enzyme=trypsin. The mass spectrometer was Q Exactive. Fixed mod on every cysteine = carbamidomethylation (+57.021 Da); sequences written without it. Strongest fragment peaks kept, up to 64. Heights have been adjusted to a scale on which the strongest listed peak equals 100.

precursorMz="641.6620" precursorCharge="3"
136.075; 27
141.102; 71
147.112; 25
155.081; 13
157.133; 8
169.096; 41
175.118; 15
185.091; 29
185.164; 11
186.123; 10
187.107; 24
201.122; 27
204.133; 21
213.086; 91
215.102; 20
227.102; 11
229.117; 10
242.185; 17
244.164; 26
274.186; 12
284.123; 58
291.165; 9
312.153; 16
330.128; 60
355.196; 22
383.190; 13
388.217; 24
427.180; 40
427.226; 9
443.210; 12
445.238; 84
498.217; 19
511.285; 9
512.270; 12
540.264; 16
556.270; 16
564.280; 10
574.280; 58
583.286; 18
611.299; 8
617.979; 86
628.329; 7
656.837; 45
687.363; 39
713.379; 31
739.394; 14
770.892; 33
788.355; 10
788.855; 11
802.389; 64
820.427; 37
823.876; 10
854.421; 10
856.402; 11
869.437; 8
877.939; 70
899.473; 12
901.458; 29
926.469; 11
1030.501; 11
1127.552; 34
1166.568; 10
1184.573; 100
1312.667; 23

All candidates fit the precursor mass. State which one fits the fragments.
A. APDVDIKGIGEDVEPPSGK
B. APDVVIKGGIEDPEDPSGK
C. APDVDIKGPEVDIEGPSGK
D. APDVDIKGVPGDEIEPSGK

Answer: C
For the b and y ions, the match counts are 20 for A, 11 for B, 26 for C and 20 for D.

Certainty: 99%
Ions assigned: 1184.573 (y12); 213.086 (internal PD); 617.979 (y18+++); 445.238 (y5); 141.102 (a2); 877.939 (y17++); 802.389 (y8); 330.128 (internal DVD); 574.280 (y6); 284.123 (b3); 656.837 (y13++); 169.096 (b2); 427.180 (internal PDVD); 687.363 (y7); 820.427 (y16++); 1127.552 (y11); 770.892 (y15++); 713.379 (y14++); 901.458 (y9); 185.091 (internal PS); 201.122 (internal DI-CO); 147.112 (y1); 187.107 (y2-NH3); 388.217 (y4); 1312.667 (y13); 355.196 (a4); 204.133 (y2); 215.102 (internal DV); 498.217 (b5); 242.185 (internal IK); 312.153 (internal PDV); 540.264 (internal PDVDI); 556.270 (y6-H2O); 739.394 (b7); 383.190 (b4); 155.081 (internal GP); 443.210 (internal DVDI); 926.469 (y18++); 227.102 (internal PE); 1030.501 (y10); 564.280 (y11++); 229.117 (internal DI); 186.123 (y2-H2O); 1166.568 (y12-H2O); 427.226 (y5-H2O); 291.165 (y3); 611.299 (b6)